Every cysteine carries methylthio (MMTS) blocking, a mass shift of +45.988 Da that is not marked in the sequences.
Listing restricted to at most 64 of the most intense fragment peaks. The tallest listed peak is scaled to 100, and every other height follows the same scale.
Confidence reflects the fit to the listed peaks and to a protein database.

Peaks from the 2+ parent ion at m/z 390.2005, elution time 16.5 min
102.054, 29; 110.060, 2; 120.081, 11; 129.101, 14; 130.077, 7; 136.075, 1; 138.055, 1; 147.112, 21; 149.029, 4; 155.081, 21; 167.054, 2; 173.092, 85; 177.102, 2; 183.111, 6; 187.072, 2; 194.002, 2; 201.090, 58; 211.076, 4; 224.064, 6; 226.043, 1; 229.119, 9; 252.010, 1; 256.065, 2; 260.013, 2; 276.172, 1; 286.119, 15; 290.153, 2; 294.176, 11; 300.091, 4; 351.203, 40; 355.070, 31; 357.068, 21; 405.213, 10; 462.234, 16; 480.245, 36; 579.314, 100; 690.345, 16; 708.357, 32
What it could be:
* AEVEGFK [near certain]
Formula: C35H54N8O12 | Precursor mass error: +0.4 ppm | Explained intensity: 75% | Bonds covered: 5 of 6 | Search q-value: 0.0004 | Protein match: C-type lectin domain family 10 member A (CLEC10A, Q8IUN9) | Taxon: Homo sapiens | Neutral mass: 778.386 Da | Stretches of unproven order: G5-F6
Fragment assignments: 102.054 -> imm(E), 120.081 -> imm(F), 129.101 -> y1-H2O, 147.112 -> y1, 173.092 -> a2, 187.072 -> internal EG, 201.090 -> b2, 229.119 -> internal EV, 276.172 -> y2-H2O, 351.203 -> y3, 462.234 -> y4-H2O, 480.245 -> y4, 579.314 -> y5, 690.345 -> y6-H2O, 708.357 -> y6

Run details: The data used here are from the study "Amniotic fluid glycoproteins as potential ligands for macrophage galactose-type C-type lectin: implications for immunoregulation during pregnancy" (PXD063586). Sample from Homo sapiens. Sample conditions: material: amniotic fluid. Protease used: trypsin. Measured on Orbitrap Exploris 480.